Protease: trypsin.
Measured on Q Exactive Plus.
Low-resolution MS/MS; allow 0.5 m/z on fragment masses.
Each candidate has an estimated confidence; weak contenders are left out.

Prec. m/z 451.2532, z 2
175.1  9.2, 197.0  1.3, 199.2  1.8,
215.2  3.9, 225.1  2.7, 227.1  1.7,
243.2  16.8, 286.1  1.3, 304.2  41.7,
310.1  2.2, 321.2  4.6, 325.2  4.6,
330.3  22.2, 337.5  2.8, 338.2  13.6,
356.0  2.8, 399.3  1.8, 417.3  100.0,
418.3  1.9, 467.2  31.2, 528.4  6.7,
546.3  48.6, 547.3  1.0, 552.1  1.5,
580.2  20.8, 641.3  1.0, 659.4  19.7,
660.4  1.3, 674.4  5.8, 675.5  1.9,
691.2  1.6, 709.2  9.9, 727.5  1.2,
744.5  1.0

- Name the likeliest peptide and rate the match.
  1) ELLELER, probability 0.99

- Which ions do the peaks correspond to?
  417.3 y3, 546.3 y4, 304.2 y2, 330.3 y5++, 580.2 b5-H2O, 659.4 y5, 243.2 b2, 338.2 b3-H2O, 175.1 y1, 528.4 y4-H2O, 321.2 y5-H2O++, 215.2 a2, 225.1 b2-H2O, 418.3 y3 13C, 660.4 y5 13C, 547.3 y4 13C

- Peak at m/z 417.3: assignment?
  It is y3 at m/z 417.3: the last 3 residues (LER), charge 1+.